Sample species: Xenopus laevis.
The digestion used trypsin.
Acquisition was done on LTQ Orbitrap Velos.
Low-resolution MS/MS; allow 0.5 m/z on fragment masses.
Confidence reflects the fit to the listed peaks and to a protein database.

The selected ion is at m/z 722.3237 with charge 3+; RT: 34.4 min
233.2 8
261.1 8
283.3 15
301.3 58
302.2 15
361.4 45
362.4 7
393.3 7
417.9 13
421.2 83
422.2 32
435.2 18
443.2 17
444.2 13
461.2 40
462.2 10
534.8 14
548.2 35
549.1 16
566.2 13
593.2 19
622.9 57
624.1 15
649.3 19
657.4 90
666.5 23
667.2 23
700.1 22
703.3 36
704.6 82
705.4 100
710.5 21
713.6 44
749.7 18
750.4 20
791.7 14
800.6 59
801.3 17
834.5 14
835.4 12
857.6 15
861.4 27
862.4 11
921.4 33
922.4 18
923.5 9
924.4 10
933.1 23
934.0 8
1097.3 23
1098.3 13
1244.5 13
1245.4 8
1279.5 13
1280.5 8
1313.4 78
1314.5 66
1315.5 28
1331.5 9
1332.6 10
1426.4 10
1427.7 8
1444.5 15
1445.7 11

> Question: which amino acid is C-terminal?
Lysine (K).

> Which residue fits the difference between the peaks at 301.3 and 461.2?
The residue matching the gap of 159.9 is cysteine (C) with carbamidomethylation, residue mass 160.0.

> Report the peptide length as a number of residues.
18 residues.

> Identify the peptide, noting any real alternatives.
EYC(+57.02)ITSDDLFSLPYC(+57.02)PGK
Estimated probability: 0.99

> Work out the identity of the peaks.
301.3 = y3, 361.4 = y6^2, 417.9 = y7^2, 435.2 = b3-H2O or b7^2, 443.2 = y4-H2O, 461.2 = y4, 462.2 = y4 13C, 534.8 = y9^2, 548.2 = b4-H2O, 549.1 = b4-H2O 13C, 566.2 = b4, 622.9 = b10^2, 649.3 = b5-H2O or y11^2, 657.4 = b11-H2O^2, 666.5 = b11^2, 667.2 = b5, 703.3 = y6-H2O, 749.7 = y13^2, 800.6 = y14^2, 834.5 = y7, 921.4 = y8, 922.4 = y8 13C, 933.1 = b15^2, 1097.3 = b9, 1098.3 = b9 13C, 1244.5 = b10, 1245.4 = b10 13C, 1331.5 = b11, 1444.5 = b12, 1445.7 = b12 13C

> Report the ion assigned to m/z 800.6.
You are looking at y14^2 at m/z 800.6, which corresponds to the last 14 residues (TSDDLFSLPYCPGK), charge 2+.